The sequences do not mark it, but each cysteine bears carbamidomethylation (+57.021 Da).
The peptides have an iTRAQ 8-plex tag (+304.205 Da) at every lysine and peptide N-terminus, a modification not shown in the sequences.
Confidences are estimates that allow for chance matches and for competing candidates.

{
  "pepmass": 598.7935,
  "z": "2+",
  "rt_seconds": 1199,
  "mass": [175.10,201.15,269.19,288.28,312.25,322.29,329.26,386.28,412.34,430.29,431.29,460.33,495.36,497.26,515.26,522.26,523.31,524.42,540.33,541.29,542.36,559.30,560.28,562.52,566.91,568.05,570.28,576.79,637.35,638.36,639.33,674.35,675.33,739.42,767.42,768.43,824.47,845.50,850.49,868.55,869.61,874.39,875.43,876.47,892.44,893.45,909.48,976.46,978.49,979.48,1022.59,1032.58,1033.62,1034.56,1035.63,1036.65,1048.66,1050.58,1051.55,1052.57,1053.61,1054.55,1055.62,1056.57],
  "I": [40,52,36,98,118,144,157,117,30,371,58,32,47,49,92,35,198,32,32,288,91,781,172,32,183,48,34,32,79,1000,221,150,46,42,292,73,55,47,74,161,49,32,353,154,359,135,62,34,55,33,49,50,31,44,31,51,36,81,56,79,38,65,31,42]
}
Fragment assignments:
| m/z | ion |
|---|---|
| 175.10 | y(1) |
| 329.26 | y(3) |
| 430.29 | y(4) |
| 559.30 | y(5) |
| 674.35 | y(6) |
| 523.31 | b(1) |
| 638.36 | b(2) |
| 767.42 | b(3) |
| 868.55 | b(4) |
| 1022.59 | b(6) |
| 312.25 | y(3)-NH3 |
| 412.34 | y(4)-H2O |
| 541.29 | y(5)-H2O |
| 850.49 | b(4)-H2O |
| 495.36 | a(1) |
| 739.42 | a(3) |
| 431.29 | y(4)+i |
| 524.42 | b(1)+i |
| 542.36 | y(5)-H2O+i |
| 560.28 | y(5)+i |
| 639.33 | b(2)+i |
| 675.33 | y(6)+i |
| 768.43 | b(3)+i |
| 869.61 | b(4)+i |
Top hit: W[+31.9898]DETPGR, 0.90
PTMs: dioxidation on W1
Molecular formula: C44[13C]7H77N14[15N]O18
Explained intensity: 60%
Backbone bonds with an ion: 5 of 6
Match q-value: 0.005
Neutral mass: 1195.572 Da

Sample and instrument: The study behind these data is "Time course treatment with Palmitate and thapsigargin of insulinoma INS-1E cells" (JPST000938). The sample material stems from Rattus rattus. Sample conditions: material: INS-1E insulinoma cells; strain: INS-1E. Digestion protease: trypsin. The spectra come from LTQ Orbitrap Velos, and fragmentation was by CID. Fragment m/z values are accurate only to about 0.5.